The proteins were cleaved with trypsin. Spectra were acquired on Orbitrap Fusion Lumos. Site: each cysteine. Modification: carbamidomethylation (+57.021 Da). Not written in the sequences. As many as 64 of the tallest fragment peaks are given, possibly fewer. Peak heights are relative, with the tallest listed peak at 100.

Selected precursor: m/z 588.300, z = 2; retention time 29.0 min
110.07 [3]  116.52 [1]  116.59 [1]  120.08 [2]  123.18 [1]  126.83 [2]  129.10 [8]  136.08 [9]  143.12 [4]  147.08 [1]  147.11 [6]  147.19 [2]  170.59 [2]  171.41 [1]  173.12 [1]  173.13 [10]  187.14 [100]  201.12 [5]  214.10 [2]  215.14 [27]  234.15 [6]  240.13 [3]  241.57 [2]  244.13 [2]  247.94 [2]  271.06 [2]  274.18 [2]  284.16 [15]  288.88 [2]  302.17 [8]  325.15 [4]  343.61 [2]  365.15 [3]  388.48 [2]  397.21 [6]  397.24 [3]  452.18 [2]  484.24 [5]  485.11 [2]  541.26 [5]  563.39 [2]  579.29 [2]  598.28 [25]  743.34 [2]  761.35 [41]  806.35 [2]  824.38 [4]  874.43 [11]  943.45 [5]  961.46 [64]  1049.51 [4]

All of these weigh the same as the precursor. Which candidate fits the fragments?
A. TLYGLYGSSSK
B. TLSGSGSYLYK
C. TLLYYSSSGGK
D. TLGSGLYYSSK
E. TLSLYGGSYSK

TLSLYGGSYSK, choice E. Matches among the b and y ions: 4 for A, 5 for B, 3 for C, 5 for D and 11 for E.

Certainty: near certain, 99%
Assigned peaks: 187.14: a2, 961.46: y9, 761.35: y7, 215.14: b2, 598.28: y6, 284.16: b3-H2O, 874.43: y8, 173.13: internal LS-CO, 136.08: imm(Y), 129.10: y1-H2O, 302.17: b3, 147.11: y1, 234.15: y2, 397.21: y3, 484.24: y4, 943.45: y9-H2O, 201.12: internal LS, 541.26: y5, 397.24: b4-H2O, 365.15: internal YGGS, 579.29: precursor-H2O²⁺, 743.34: y7-H2O, 274.18: a3